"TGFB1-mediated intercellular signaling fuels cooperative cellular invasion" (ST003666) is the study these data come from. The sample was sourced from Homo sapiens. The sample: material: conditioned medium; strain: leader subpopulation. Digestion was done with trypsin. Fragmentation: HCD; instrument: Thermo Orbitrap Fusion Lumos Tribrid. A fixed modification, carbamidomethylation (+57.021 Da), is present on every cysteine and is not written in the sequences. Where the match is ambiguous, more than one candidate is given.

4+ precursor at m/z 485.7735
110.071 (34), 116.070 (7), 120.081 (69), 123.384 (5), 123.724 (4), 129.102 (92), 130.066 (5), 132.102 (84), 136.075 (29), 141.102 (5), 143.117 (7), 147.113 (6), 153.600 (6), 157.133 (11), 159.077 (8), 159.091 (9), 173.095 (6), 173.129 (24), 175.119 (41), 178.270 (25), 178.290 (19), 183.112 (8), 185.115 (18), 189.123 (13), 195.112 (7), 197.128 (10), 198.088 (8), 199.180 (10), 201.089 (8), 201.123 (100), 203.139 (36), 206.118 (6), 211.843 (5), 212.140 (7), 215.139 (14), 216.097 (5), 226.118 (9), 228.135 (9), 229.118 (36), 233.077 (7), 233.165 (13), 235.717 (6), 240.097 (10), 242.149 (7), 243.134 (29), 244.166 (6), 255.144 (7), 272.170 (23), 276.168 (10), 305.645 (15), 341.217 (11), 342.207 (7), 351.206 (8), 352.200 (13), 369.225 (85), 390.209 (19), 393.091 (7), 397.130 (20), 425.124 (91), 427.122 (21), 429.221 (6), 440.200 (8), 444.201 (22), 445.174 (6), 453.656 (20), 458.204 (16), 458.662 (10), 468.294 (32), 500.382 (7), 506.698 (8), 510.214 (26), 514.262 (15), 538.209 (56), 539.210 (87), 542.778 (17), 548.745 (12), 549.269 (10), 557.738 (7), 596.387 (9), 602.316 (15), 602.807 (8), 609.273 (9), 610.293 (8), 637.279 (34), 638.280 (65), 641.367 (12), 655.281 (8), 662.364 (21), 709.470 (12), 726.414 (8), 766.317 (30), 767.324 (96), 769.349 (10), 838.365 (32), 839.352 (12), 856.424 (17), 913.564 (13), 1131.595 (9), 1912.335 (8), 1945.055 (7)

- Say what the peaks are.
  Imm-H = 110.071 | Imm-F = 120.081 | y1 = 175.119 | y3^2+ = 185.115 | a2 = 201.123 | b2 = 229.118 | y2-17 = 255.144 | y2 = 272.170 | b3 = 342.207 | y3-17 = 352.200 | y3 = 369.225 | y4 = 468.294 | b9^2+ = 514.262 | b10^2+ = 542.778 | y5 = 596.387 | y12^2+ = 662.364 | y6 = 709.470 | y13^2+ = 726.414 | y8 = 913.564

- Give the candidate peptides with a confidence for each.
  DLLFKDSAHGFLKVPPR, probability 0.99

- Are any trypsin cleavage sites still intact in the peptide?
  2 left uncut: after K5 and K13.